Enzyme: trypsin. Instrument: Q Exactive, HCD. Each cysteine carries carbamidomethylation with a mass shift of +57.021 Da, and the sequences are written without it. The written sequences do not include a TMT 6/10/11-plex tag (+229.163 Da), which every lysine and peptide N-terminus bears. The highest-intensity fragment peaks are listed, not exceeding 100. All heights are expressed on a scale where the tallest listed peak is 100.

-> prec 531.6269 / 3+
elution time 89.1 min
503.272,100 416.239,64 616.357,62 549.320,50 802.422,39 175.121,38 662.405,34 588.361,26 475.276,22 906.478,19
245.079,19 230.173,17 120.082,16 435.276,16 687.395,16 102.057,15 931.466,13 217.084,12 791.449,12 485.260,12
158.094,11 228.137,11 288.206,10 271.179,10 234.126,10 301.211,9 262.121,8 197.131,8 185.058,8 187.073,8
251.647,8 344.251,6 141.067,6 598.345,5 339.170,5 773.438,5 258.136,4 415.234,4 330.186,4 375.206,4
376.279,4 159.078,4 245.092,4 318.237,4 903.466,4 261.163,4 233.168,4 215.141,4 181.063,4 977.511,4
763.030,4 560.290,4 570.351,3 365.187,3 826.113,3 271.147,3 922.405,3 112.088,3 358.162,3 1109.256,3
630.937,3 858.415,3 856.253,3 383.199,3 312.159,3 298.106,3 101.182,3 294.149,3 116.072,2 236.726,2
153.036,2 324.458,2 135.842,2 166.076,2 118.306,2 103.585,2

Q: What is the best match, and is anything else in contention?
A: ADSLADEINFLR, firm, 99%

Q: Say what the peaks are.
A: 175.12 = y1, 288.21 = y2, 435.28 = y3, 549.32 = y4, 662.41 = y5, 791.45 = y6, 906.48 = y7, 977.51 = y8, 301.21 = b1, 416.24 = b2, 503.27 = b3, 616.36 = b4, 687.40 = b5, 802.42 = b6, 931.47 = b7, 158.09 = y1-NH3, 271.18 = y2-NH3, 773.44 = y6-H2O, 485.26 = b3-H2O, 598.35 = b4-H2O, 475.28 = a3, 588.36 = a4, 903.47 = a7, 159.08 = int(AD-CO), 187.07 = int(AD), 217.08 = int(DE-CO), 228.14 = int(IN), 233.17 = int(FL-CO), 234.13 = int(NF-CO), 245.08 = int(DE), 261.16 = int(FL), 262.12 = int(NF), 358.16 = int(DEI), 375.21 = int(INF), 102.06 = immonium E, 112.09 = immonium R-NH3, 120.08 = immonium F, 230.17 = cleaved tag

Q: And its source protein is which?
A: Keratin, type II cytoskeletal 6B (Krt6b, Q9Z331, Mus musculus), residues 285 to 296.

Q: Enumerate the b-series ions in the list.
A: b1, b2, b3, b4, b5, b6 and b7.

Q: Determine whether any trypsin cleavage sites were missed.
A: It has none.